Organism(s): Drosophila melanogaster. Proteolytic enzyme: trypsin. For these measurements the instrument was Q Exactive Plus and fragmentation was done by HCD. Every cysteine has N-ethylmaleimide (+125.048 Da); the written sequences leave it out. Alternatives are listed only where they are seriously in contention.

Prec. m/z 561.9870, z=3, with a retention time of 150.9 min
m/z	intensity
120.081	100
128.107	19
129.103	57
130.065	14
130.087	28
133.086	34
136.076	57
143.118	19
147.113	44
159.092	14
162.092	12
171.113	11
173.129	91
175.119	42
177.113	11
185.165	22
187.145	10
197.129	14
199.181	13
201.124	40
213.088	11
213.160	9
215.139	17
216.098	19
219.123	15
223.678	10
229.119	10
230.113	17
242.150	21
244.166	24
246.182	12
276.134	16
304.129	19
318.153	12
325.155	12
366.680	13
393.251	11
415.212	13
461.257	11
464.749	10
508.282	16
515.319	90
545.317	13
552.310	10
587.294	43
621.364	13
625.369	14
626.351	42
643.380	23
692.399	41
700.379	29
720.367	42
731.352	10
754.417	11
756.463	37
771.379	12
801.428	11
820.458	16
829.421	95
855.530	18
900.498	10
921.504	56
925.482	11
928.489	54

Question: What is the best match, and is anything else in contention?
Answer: ARFPDLEVIQPATVK
Confidence: 99%
Other contenders: n/a

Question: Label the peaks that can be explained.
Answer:
147.113	y1
246.182	y2
515.319	y5
643.380	y6
756.463	y7
855.530	y8
587.294	b5
700.379	b6
829.421	b7
415.212	b7(2+)
928.489	b8
464.749	b8(2+)
129.103	y1-H2O
130.087	y1-NH3
201.124	y4-NH3(2+)
625.369	y6-H2O
626.351	y6-NH3
801.428	a7
900.498	a8
185.165	internal VI-CO
213.088	internal PD
213.160	internal VI
229.119	internal DL
242.150	internal IQ
120.081	imm F
Apparently also in the isolation window: SITQALDFVK [z=2] - y3 393.251, y5 621.364, y6 692.399, y7 820.458, y8 921.504